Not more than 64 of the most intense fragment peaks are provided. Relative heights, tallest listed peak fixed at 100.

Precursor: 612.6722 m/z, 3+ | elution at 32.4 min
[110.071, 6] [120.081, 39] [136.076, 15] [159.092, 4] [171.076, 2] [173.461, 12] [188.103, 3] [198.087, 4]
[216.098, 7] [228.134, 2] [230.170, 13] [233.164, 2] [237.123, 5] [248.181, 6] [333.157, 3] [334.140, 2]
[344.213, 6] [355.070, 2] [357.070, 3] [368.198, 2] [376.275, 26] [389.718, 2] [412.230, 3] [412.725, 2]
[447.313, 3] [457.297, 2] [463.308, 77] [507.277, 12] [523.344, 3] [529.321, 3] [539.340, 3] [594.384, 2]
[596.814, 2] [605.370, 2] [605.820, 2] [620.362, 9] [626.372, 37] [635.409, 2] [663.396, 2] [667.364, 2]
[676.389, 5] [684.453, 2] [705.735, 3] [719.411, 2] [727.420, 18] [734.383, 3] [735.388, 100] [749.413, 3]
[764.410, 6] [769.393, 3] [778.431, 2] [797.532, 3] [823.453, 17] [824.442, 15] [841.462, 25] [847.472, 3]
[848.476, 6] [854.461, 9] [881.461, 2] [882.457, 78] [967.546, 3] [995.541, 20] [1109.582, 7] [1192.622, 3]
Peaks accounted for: 120.081 (imm(F)), 136.076 (imm(Y)), 188.103 (internal NT-CO), 198.087 (internal NT-H2O), 216.098 (internal NT), 228.134 (internal IN), 230.170 (cleaved tag), 344.213 (b1), 376.275 (y1), 412.230 (y5-H2O++), 412.725 (y5-NH3++), 463.308 (y2), 507.277 (b2), 620.362 (b3), 626.372 (y3), 727.420 (y4), 735.388 (b4), 823.453 (y5-H2O), 824.442 (y5-NH3), 841.462 (y5), 854.461 (a5), 882.457 (b5), 967.546 (a6), 995.541 (b6), 1109.582 (b7), 1192.622 (b8-H2O)
Shortlist:
  (+229.16)-NYLDFINTYSK(+229.16)	99%
Mods: a TMT 6/10/11-plex tag on the N-terminus and a TMT 6/10/11-plex tag on K11
Elemental formula: C80[13C]8H132N16[15N]2O24
Precursor error: +4.2 ppm
Bonds covered: 10 of 10
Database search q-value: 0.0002
Precursor neutral mass: 1834.995 Da
Order not fixed by the main ion series: none

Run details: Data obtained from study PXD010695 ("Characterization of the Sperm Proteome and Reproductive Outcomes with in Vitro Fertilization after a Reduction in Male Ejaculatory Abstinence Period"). Sampled organism(s): Homo sapiens. Sample details: material: sperm from semen; clinical group: normal. The peptides come from proteins digested with trypsin. MS instrument: Orbitrap Fusion | fragmentation: HCD.